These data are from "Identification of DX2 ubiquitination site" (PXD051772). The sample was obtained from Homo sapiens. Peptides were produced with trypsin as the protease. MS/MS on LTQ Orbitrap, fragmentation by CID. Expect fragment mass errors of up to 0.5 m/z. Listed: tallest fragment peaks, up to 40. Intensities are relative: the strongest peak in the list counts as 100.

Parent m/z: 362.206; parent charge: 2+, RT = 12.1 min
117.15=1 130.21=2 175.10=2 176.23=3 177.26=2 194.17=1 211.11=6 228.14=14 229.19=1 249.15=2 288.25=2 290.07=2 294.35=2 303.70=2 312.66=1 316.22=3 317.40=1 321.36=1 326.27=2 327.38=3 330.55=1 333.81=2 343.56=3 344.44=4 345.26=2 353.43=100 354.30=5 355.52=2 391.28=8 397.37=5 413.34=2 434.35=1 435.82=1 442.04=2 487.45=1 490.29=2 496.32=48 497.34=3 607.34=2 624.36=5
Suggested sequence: GGIYVSK
Assignment confidence: 0.85
Other possibilities: none of these (confidence 0.15)
Modifications: none
Molecular formula: C33H54N8O10
Intensity explained: 70%
Backbone bonds with an ion: 2 of 6
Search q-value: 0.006
Protein: Disks large homolog 5 (DLG5, Q8TDM6)
Location: 1370-1376
Organism: Homo sapiens
Measured neutral mass: 722.397 Da
Interpreted peaks: y(4) at 496.32; b(3) +GGI at 228.14; b(4) +Y at 391.28; y(3)-NH3 at 316.22; precursor-H2O^2 at 353.43; y(4)+i at 497.34